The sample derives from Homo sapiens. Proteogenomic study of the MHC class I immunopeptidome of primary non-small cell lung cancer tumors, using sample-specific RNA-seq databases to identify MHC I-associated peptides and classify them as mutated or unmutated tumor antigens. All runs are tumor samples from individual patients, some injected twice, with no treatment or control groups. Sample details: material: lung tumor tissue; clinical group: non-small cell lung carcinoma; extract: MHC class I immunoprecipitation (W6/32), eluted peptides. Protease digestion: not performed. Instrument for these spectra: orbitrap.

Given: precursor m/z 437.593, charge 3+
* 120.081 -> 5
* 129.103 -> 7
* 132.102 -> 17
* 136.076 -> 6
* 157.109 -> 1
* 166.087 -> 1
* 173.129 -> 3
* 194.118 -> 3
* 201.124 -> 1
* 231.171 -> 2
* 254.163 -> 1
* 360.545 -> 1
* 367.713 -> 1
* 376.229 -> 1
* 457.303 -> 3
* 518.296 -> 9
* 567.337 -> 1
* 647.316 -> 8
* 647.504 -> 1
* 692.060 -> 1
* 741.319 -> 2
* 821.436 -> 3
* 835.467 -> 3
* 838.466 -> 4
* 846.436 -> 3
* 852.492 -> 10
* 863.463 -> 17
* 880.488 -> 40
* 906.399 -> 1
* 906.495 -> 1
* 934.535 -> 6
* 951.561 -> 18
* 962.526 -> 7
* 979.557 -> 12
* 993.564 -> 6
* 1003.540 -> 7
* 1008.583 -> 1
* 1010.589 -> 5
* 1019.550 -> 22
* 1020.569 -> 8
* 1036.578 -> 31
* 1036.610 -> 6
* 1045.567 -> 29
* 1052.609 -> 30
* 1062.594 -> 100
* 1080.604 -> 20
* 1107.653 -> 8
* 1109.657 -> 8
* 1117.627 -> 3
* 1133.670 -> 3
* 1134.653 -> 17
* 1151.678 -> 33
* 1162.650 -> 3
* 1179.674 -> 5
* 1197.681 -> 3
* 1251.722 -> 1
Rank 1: RPRRQGEVTVL
Posterior probability: 99%
Formula: C55H99N21O16
Share of listed intensity explained: 58%
Cleavages seen: 6 of 10
From protein: RELT-like protein 1 (RELL1, Q8IUW5)
Residues: 213-223
Taxon: Homo sapiens
Order not fixed by the main ion series: R1-P2, R3-G6
Labelled peaks:
1062.594 b9-H2O+
880.488 b7+
1151.678 a10+
1052.609 a9+
1080.604 b9+
951.561 a8+
863.463 b7-NH3+
132.102 y1+
979.557 b8+
852.492 a7+
962.526 b8-NH3+
1179.674 b10+
1162.650 b10-NH3+
173.129 int. VT-CO
231.171 y2+
254.163 b2+
201.124 int. VT
376.229 b6++
367.713 b6-NH3++